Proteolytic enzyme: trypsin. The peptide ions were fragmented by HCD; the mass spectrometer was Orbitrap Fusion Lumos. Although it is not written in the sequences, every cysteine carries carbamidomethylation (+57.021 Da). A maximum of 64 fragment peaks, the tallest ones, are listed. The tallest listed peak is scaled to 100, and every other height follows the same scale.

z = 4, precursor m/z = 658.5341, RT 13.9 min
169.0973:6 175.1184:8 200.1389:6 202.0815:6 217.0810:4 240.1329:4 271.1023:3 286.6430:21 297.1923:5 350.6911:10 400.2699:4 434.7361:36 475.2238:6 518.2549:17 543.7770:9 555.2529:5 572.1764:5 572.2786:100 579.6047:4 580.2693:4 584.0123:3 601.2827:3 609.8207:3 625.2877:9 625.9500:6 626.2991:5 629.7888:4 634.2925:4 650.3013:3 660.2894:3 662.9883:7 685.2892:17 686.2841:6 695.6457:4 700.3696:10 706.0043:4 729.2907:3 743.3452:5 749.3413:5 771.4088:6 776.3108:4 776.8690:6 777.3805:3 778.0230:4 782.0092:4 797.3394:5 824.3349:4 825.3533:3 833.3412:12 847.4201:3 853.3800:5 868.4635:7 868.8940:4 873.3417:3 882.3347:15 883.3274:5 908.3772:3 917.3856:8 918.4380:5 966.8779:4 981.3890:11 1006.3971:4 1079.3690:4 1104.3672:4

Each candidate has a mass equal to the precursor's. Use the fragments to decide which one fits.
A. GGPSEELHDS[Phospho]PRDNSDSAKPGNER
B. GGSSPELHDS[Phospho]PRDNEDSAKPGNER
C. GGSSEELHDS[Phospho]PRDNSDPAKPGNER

Select C (GGSSEELHDS[Phospho]PRDNSDPAKPGNER). Matched b and y ion counts: 9 for A, 8 for B and 18 for C.

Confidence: 95%
Fragment annotation:
mz,ion
169.0973,internal PA
175.1184,y1+
200.1389,internal AK
202.0815,b3+
217.0810,internal SE
271.1023,b4-H2O+
286.6430,y5++
297.1923,internal PAK
350.6911,y6++
434.7361,y8++
475.2238,y4+
518.2549,y14+++
555.2529,y5-NH3+
572.2786,y5+
650.3013,y12++
660.2894,b7+
685.2892,internal PRDNSD
695.6457,y18+++
700.3696,y6+
771.4088,y7+
776.8690,y14++
797.3394,b8+
833.3412,b16-H3PO4++
868.4635,y8+
868.8940,y16-H3PO4++
882.3347,b16++
917.3856,b18-H3PO4++
981.3890,b10-H3PO4+
1079.3690,b10+